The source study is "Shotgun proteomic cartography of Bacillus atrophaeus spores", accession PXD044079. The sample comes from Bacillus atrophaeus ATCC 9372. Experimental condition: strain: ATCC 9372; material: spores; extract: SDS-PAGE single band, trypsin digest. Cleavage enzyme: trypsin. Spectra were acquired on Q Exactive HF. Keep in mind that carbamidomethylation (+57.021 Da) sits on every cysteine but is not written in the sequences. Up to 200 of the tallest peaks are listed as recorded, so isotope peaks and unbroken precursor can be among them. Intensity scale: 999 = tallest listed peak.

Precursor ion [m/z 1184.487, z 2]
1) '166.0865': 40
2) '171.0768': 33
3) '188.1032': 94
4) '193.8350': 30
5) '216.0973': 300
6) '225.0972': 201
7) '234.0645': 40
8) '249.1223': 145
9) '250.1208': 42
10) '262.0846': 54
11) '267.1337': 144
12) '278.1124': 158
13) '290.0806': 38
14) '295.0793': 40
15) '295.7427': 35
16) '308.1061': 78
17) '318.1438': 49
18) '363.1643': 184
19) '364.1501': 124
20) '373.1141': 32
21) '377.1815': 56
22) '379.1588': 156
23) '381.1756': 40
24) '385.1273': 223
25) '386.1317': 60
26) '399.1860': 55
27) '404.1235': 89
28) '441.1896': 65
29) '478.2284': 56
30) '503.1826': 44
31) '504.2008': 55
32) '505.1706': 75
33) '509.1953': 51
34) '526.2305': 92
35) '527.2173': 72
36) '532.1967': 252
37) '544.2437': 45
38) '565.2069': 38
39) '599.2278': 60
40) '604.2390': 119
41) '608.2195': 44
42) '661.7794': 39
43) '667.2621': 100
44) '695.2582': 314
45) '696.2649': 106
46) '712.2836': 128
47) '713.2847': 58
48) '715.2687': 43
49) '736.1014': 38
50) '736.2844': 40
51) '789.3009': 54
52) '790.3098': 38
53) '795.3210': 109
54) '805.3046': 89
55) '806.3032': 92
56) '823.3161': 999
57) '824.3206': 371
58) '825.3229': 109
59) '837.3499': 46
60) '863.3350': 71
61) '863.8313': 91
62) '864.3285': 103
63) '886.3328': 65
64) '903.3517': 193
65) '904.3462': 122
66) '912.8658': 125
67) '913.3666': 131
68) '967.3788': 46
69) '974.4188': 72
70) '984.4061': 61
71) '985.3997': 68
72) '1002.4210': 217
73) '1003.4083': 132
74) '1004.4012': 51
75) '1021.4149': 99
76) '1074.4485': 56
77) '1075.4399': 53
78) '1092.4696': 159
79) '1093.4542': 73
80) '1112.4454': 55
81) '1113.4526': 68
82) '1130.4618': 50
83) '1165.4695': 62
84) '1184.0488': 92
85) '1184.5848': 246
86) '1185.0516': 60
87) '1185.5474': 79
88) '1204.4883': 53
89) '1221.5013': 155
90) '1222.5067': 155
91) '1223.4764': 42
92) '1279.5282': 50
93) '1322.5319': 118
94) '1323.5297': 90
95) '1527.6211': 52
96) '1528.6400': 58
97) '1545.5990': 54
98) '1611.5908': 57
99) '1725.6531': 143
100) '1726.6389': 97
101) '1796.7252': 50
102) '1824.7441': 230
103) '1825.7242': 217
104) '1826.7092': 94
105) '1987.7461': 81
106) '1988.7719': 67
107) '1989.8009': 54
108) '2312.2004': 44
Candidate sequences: {"SHCFYQPTAETCENVYNTF": "99%"}
Modifications: only the fixed ones | Elemental formula: C103H142N26O35S2 | Monoisotopic mass: 2366.9572 Da | Source protein: Cell wall hydrolase (BATR1942_19960, A0ABM5M444) | Residues: 124-142 | Observed mass: 2366.959 Da | Order not fixed by the main ion series: S1-H2, P7-T8, C12-E13
Identified fragments: 166.0865: y1, 188.1032: int NT-CO, 216.0973: int NT, 225.0972: b2, 249.1223: y2-H2O, 262.0846: int TC, 267.1337: y2, 278.1124: int YN, 290.0806: int CE, 308.1061: int CF, 363.1643: y3-H2O, 364.1501: y3-NH3, 377.1815: int NVY, 379.1588: int YNT, 381.1756: y3, 385.1273: b3, 386.1317: b3 M+1, 399.1860: int PTAE, 404.1235: int CEN, 478.2284: int VYNT, 504.2008: a4, 505.1706: int TCEN, 526.2305: y4-H2O, 527.2173: y4-NH3, 532.1967: b4, 544.2437: y4, 599.2278: int CFYQ, 661.7794: b11++, 667.2621: a5, 695.2582: b5, 696.2649: b5 M+1, 795.3210: a6, 805.3046: b6-H2O, 806.3032: b13++, 823.3161: b6, 824.3206: b6 M+1, 825.3229: b6 M+2, 863.3350: b14++, 863.8313: b14++ M+1, 864.3285: b14++ M+2, 903.3517: b7-NH3, 912.8658: b15++, 913.3666: b15++ M+1, 985.3997: b16-H2O++, 1003.4083: b8-H2O, 1021.4149: b8, 1074.4485: b9-H2O, 1092.4696: b9, 1130.4618: y9-NH3, 1204.4883: b10-NH3, 1221.5013: b10, 1222.5067: b10 M+1, 1322.5319: b11, 1323.5297: b11 M+1, 1527.6211: y13-H2O, 1528.6400: y13-NH3, 1611.5908: b13, 1725.6531: b14, 1796.7252: a15, 1824.7441: b15